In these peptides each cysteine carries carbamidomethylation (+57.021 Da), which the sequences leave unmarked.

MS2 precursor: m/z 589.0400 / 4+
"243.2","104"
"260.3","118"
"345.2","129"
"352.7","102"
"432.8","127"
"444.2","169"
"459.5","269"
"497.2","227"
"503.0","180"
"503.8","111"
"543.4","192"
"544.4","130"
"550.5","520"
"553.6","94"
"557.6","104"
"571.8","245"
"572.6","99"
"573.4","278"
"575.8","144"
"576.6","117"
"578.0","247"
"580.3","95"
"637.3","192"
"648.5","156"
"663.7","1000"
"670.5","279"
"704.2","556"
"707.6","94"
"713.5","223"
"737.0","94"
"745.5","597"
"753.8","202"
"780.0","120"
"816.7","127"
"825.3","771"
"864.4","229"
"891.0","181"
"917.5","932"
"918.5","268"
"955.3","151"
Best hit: ILNHLIHNQNEYCMEVTPK - 0.90
Theoretical neutral mass: 2352.1355 Da
Explained intensity: 51%
Cleavages seen: 6 of 18
Protein: UTP--glucose-1-phosphate uridylyltransferase (Os09g0553200, A0A8J8Y9S8)
Observed mass: 2352.131 Da
Order taken from the database: I1-E11, T17-K19
Assigned peaks: {"b11(2+)": 663.7, "y13(2+) or b13(2+)": 825.3, "b12(2+)": 745.5, "y6": 704.2, "y13(3+) or b13(3+)": 550.5, "b16(3+)": 670.5, "y5 or b5-H2O": 573.4, "y7": 864.4, "b14(2+)": 891.0, "y4": 444.2, "b15(2+) or b8": 955.3, "y3": 345.2, "y7(2+)": 432.8, "b6(2+) or y6(2+)": 352.7}

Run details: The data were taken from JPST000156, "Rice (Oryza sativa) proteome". The sample was prepared from Oryza sativa. Experimental condition: material: undifferentiated cultured cells; extract: tryptic digest; fraction: IEF fraction 4. Protease used: trypsin. Instrument for these spectra: LTQ Orbitrap. Expect fragment mass errors of up to 0.5 m/z.